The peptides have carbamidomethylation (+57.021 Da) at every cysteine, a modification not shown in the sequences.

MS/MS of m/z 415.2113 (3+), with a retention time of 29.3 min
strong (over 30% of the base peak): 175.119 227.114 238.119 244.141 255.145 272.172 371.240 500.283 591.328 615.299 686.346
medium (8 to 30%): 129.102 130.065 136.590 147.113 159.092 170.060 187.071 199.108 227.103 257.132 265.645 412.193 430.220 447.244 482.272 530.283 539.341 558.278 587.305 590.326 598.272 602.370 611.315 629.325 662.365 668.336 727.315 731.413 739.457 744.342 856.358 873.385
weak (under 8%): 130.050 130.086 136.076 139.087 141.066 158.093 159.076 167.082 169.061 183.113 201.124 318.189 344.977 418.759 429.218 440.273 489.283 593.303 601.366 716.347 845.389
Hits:
1. SRWQGEEVPR (confidence 99%)
Molecular formula: C53H82N18O17
Calculated mass: 1242.6105 Da
Explained intensity: 63%
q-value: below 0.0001
Source protein: LIM domain and actin-binding protein 1 (Lima1, Q9ERG0)
Location: 650-659
Organism: Mus musculus
Explained peaks:
mz,ion
175.119,y1
272.172,y2
136.590,y2^2
371.240,y3
500.283,y4
629.325,y5
686.346,y6
244.141,b2
430.220,b3
558.278,b4
615.299,b5
744.342,b6
873.385,b7
158.093,y1-17
255.145,y2-17
482.272,y4-18
611.315,y5-18
668.336,y6-18
227.114,b2-17
598.272,b5-17
727.315,b6-17
856.358,b7-17
530.283,a4
587.305,a5
716.347,a6
845.389,a7
159.076,internal GE-28
169.061,internal GE-18
187.071,internal GE
159.092,Imm-W

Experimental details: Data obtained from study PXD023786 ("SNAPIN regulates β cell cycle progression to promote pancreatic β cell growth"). Organism(s): Mus musculus. The proteins had been digested by trypsin. MS2 spectra: HCD, acquired on Orbitrap Fusion Lumos.